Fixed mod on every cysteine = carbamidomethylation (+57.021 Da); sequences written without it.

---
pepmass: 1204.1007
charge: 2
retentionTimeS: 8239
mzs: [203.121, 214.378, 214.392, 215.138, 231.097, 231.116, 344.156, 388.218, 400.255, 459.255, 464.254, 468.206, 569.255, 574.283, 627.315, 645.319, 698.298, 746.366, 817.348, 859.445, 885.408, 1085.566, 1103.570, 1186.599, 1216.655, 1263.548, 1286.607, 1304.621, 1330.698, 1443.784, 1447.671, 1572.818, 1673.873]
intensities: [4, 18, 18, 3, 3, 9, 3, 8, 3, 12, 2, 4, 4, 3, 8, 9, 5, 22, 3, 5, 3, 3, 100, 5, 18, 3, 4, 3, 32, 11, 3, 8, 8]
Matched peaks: y4 388.218, y5 +A 459.255, y6 +D 574.283, y7 +A 645.319, y8 +T 746.366, y9 +I 859.445, y11 +PF 1103.570, y12 +L 1216.655, y13 +N 1330.698, y14 +I 1443.784, y15 +E 1572.818, y16 +T 1673.873, b12 1304.621, y11-18 1085.566, b8-18 817.348, b12-18 1286.607, a2 215.138, internal TE 231.097
Call: ELSSSTETEINLPFITADASGPK
Confidence: very strong, 99%
Other candidates: none close
PTMs: none
Matched intensity: 74%
Cleavages seen: 12 of 22

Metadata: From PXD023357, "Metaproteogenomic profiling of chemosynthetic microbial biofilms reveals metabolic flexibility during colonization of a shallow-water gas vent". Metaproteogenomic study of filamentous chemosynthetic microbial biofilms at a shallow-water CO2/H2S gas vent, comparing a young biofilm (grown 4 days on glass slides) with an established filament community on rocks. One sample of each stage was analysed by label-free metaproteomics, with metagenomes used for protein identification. Recorded for this sample: organism: microbial mat metagenome (Epsilon- and Gammaproteobacteria); material: filamentous microbial biofilm; setting: shallow-water marine gas vent, about 3 m depth; extract: total protein, Laemmli buffer and urea, in-gel trypsin digest; method: label-free nanoLC-MS/MS, C18, Q Exactive HF, data-dependent acquisition. Digest: trypsin.